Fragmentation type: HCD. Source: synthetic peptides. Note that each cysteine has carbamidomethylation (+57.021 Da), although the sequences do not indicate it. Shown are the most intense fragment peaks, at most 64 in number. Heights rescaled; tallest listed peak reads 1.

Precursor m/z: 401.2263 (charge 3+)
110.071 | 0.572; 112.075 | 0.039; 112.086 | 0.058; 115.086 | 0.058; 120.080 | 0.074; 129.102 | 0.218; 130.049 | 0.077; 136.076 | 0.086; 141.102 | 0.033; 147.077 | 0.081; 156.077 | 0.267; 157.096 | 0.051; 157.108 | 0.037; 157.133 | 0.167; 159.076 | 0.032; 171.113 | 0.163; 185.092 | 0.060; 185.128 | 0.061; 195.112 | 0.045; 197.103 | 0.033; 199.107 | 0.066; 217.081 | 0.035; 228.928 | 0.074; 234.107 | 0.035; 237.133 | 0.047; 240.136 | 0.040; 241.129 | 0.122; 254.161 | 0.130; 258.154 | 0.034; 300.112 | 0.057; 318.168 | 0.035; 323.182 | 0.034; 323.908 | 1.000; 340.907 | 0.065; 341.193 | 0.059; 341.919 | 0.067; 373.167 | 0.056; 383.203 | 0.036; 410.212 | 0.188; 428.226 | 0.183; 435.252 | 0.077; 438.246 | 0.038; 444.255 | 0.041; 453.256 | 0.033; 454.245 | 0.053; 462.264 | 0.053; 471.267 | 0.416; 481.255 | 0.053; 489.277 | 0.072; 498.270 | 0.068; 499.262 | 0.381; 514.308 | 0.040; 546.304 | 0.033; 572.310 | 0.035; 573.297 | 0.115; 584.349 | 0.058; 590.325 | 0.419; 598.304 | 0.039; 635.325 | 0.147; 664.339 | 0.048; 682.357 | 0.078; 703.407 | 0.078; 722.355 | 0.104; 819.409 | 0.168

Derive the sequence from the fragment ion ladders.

The neutral mass is 1200.657 Da for the 3+ precursor at m/z 401.2263.

The y-ion series, read from the C-terminus, with a start of 19.018 (water plus a proton):
y1 147.077: +128.059 = Q
y2 234.107: +87.030 = S
y4 489.277: +255.170 = perhaps R + V (order unknown)
y5 590.325: +101.048 = T
y6 703.407: +113.082 = L/I
Whole peptide (MH+) minus the last y ion: 498.26 = residues not identified by this step

b ladder (N-terminus first), start = proton (1.007):
b2 254.161: +253.154 = perhaps P + R (order unknown)
b3 341.193: +87.032 = S
b4 428.226: +87.033 = S
b5 499.262: +71.036 = A

That gives (253.154 Da)SSALT(255.170 Da)SQ; these steps do not settle the rest. L is written for L/I.

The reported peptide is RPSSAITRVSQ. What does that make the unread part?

Gap 253.154 -> RP (253.154)
Gap 255.170 -> RV (255.170)
Whole peptide: calculated 1200.657 Da, measured 1200.657.

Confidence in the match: very strong
Explained peaks: 590.325 (y5); 471.267 (y4-H2O); 499.262 (b5); 410.212 (b4-H2O); 428.226 (b4); 254.161 (b2); 241.129 (b5-H2O++); 573.297 (y5-NH3); 147.077 (y1); 703.407 (y6); 130.049 (y1-NH3); 435.252 (b8++); 489.277 (y4); 341.193 (b3); 112.086 (imm. R-NH3); 481.255 (b5-H2O); 237.133 (b2-NH3); 444.255 (int(TRVS)); 217.081 (y2-NH3); 234.107 (y2); 572.310 (y5-H2O); 323.182 (b3-H2O)